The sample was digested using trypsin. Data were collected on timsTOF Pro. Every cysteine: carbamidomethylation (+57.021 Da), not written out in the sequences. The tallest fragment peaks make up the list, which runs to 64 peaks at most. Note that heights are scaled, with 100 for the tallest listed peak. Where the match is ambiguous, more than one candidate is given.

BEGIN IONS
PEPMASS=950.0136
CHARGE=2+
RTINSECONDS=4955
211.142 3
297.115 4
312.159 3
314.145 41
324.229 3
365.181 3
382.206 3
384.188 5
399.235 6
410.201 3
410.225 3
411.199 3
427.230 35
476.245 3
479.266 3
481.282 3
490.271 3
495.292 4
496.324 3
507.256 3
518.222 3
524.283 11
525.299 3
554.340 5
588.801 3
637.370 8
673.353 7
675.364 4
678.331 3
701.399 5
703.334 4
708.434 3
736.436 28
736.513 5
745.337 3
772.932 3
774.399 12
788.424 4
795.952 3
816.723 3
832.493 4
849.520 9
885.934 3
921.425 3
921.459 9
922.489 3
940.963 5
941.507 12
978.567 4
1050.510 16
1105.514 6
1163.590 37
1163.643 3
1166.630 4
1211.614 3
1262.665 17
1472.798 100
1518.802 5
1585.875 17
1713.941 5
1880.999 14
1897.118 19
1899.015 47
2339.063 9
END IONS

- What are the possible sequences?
  ANQLPLVIEFTEQTAPK
Confidence: 99%
Alternatives: none

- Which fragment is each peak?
  211.142: int LP | 314.145: b3 | 324.229: int LPL | 399.235: a4 | 410.201: b4-NH3 | 427.230: b4 | 507.256: b5-NH3 | 524.283: b5 | 637.370: b6 | 673.353: y6 | 736.436: b7 | 774.399: y7 | 832.493: b8-NH3 | 849.520: b8 | 921.459: y8 | 941.507: prec-NH3++ | 978.567: b9 | 1050.510: y9 | 1163.590: y10 | 1262.665: y11 | 1472.798: y13 | 1585.875: y14 | 1713.941: y15 | 1899.015: prec

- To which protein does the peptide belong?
  Protein disulfide-isomerase (EOD39_0113, A0A444UQJ4, Acipenser ruthenus), residues 230 to 246 (shared; other genes: 25).